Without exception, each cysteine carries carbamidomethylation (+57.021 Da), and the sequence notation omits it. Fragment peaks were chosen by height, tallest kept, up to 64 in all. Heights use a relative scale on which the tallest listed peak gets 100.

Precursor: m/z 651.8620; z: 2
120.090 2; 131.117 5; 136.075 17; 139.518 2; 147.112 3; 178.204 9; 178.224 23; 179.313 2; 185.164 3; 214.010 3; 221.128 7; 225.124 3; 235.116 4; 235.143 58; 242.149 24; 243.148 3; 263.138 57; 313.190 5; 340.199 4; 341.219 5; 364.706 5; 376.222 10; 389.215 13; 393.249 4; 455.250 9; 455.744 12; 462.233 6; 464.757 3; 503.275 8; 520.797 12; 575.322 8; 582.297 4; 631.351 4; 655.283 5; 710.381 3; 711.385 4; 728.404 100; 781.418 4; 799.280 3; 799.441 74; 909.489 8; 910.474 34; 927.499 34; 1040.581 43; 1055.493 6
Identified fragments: 136.075 imm(Y), 147.112 y1, 235.143 a2, 242.149 int IQ, 263.138 b2, 340.199 int PK(+114.04), 341.219 int VIQ, 364.706 y6^2, 376.222 b3, 389.215 y4, 455.744 y8-NH3^2, 520.797 y9^2, 575.322 b5, 582.297 int PK(+114.04)GGQ, 631.351 y5, 728.404 y6, 799.441 y7, 910.474 y8-NH3, 927.499 y8, 1040.581 y9
Assignment: YVIQAPK(+114.04)GGQK - 98%
PTMs: a diglycine remnant of ubiquitin on K7
Formula: C58H95N17O17
Calculated mass: 1301.7092 Da
Intensity explained: 79%
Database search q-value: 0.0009
Protein: E3 ubiquitin-protein ligase RNF213 (RNF213, Q63HN8)
Taxon: Homo sapiens

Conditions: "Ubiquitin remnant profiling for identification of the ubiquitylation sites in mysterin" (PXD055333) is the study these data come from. Sample source (organism): Homo sapiens. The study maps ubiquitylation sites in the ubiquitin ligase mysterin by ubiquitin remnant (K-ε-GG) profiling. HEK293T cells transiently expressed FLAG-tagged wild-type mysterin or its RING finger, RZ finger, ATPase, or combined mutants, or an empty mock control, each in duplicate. Cleavage enzyme: trypsin. Acquired on Orbitrap Fusion Lumos with HCD.